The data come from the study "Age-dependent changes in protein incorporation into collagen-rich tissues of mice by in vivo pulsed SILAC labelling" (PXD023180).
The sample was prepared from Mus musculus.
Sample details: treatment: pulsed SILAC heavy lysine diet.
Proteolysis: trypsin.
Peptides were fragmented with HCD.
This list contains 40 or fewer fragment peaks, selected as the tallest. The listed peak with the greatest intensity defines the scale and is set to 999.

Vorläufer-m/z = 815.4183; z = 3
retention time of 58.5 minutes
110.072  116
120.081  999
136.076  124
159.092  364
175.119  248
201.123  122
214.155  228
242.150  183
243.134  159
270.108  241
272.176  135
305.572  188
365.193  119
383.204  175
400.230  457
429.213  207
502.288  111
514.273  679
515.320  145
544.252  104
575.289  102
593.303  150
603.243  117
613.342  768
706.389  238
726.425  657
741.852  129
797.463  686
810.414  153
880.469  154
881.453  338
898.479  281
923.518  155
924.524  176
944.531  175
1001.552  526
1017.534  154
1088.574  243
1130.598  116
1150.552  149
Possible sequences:
* QLISTHFAPGDFQ(+0.98)GFALVNPQR [strong]
Calculated mass: 2443.2284 Da; Error: +1.9 ppm; Explained intensity: 74%; Cleavages seen: 11 of 21; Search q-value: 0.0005; Protein: Basement membrane-specific heparan sulfate proteoglycan core protein (Hspg2, Q05793); Species: Mus musculus; Precursor neutral mass: 2443.233 Da
Labelled peaks:
ion	m/z
immonium H	110.072
immonium F	120.081
y1	175.119
int. IS	201.123
a2	214.155
b2	242.150
int. PGD	270.108
y3-NH3	383.204
y3	400.230
y4	514.273
b11-H2O++	575.289
int. PGDFQ(+0.98)G	603.243
y5	613.342
y6	726.425
b14-H2O++	741.852
y7	797.463
b7-NH3	810.414
b8-H2O	880.469
b8-NH3	881.453
b8	898.479
y8	944.531
y9	1001.552
y10	1130.598
b11-NH3	1150.552